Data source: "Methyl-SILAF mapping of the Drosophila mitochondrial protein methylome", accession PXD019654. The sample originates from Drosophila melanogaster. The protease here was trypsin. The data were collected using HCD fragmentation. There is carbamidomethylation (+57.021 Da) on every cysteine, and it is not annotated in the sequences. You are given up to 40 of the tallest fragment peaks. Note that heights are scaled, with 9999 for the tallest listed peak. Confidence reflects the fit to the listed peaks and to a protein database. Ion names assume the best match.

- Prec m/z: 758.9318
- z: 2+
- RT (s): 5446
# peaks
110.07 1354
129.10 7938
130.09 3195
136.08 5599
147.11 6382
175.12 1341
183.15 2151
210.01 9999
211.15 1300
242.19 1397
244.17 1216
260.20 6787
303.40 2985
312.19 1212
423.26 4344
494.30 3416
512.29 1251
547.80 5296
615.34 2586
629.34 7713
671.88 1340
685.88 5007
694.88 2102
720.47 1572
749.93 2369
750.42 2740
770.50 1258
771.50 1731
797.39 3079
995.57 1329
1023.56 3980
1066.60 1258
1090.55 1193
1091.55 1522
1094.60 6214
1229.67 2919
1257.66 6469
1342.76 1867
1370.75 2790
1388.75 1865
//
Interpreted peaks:
147.11: y1
260.20: y2
423.26: y3
494.30: y4
720.47: y6
1388.75: y12
694.88: y12++
797.39: b7
1023.56: b9
512.29: b9++
1094.60: b10
547.80: b10++
1257.66: b11
629.34: b11++
1370.75: b12
685.88: b12++
129.10: y1-H2O
130.09: y1-NH3
242.19: y2-H2O
995.57: a9
1066.60: a10
1229.67: a11
1342.76: a12
749.93: parent-H2O++
750.42: parent-NH3++
136.08: Imm-Y
Peptide candidates:
1. KPNERGDLIAYLK (99%)
Calculated mass: 1515.8409 Da | Backbone bonds with an ion: 6 of 12 | Protein: Cytochrome c-2 (Cyt-c-p, P84029) | Species: Drosophila melanogaster | Precursor neutral mass: 1515.849 Da | Residues the ladder does not order: P2-D7